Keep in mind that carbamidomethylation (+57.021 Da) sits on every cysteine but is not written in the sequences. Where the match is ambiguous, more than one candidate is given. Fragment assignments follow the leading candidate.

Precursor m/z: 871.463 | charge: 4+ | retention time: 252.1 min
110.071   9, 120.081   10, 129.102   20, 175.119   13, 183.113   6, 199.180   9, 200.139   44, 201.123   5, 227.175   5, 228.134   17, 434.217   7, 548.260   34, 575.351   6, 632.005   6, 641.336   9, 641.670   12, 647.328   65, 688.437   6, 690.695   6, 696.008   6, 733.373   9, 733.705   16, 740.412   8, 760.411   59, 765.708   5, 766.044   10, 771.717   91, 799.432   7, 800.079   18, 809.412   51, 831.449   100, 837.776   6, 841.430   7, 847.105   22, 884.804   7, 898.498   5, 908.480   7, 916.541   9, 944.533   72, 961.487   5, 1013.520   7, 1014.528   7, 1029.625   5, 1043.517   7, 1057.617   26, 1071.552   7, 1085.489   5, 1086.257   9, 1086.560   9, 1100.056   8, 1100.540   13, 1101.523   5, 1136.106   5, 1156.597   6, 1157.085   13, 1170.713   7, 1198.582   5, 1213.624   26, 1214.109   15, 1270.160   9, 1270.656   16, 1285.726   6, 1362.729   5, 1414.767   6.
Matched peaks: y1 +R (175.12) | y3 +CV (434.22) | y4 +N (548.26) | y5 +V (647.33) | y6 +I (760.41) | y7 +A (831.45) | y8 +L (944.53) | y9 +L (1057.62) | y11 +DL (1285.73) | y12 +E (1414.77) | y19(2+) (1071.55) | b2 +NI (228.13) | b7 (799.43) | b8 +V (898.50) | b9 +D (1013.52) | b18(3+) (641.34) | b20(3+) +FE (733.37) | b21(3+) +D (771.72) | b22(3+) +L (809.41) | b23(2+) +L (1270.16) | b23(3+) (847.11) | b24(3+) +L (884.80) | b25(3+) +A (908.48) | y14-17(2+) (841.43) | a2 (200.14) | IS-18 internal (183.11) | LL-28 internal (199.18) | IS internal (201.12) | LL internal (227.18) | immonium H (110.07) | immonium F (120.08) | b18(3+)+i (641.67) | b20(3+)+i (733.71) | b9+i (1014.53) | b23(2+)+i (1270.66)
Candidate peptides:
1. NISQKDIVDSIKGELSGHFEDLLLAIVNCVR (very strong)
PTMs: only the fixed ones | Molecular formula: C152H252N42O49S | Protein's organism: Homo sapiens | Stretches of unproven order: N1-I2, S3-I7, S10-K12, G13-H18, C29-V30

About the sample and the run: This sample is of Homo sapiens origin. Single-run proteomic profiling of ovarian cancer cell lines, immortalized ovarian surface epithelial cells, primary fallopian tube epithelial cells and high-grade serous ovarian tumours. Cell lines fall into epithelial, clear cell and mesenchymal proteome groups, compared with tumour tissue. Sample details: material: cell line; strain: OVCA433. The proteins underwent trypsin digestion. Fragmentation by HCD.